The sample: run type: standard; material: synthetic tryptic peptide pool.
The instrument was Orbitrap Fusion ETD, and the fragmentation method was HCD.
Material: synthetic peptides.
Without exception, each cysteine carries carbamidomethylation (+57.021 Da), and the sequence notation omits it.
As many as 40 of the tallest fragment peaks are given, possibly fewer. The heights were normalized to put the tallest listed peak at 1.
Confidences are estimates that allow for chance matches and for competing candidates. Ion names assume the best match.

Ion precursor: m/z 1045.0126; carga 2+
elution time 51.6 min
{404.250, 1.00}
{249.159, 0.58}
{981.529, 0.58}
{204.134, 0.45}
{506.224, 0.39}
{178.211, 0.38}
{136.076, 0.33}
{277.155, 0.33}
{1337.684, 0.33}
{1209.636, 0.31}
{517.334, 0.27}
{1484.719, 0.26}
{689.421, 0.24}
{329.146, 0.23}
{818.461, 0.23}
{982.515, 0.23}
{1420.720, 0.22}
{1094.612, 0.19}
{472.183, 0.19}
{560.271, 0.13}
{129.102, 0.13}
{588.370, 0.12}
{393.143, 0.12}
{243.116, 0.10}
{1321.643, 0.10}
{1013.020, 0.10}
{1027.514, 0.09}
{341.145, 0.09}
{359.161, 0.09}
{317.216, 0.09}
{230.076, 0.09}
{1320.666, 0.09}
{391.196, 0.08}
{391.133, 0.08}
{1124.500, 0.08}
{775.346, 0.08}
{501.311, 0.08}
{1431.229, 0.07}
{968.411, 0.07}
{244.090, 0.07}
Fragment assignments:
204.134 → y2 +GK
317.216 → y3 +L
404.250 → y4 +S
517.334 → y5 +I
588.370 → y6 +A
689.421 → y7 +T
818.461 → y8 +E
981.529 → y9 +Y
1094.612 → y10 +I
1209.636 → y11 +D
1337.684 → y12 +Q
1484.719 → y13 +M[Oxidation]
277.155 → b2 +LY
391.196 → b3 +N
506.224 → b4 +D
129.102 → y1-H2O
1320.666 → y12-NH3
1420.720 → y13-CH4SO
249.159 → a2
1013.020 → precursor-CH4SO++
230.076 → int ND
244.090 → int QD
329.146 → int NDV
391.133 → int M[Oxidation]QD
393.143 → int YND
136.076 → imm(Y)
Possible sequences:
#1 LYNDVM[Oxidation]QDIYETAISLGK [confident, 99%]
Theoretical neutral mass: 2088.0085 Da
Precursor mass error: +1.0 ppm
Share of listed intensity explained: 79%
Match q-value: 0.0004
Observed mass: 2088.011 Da
Order not shown by the fragments: L1-Y2, G17-K18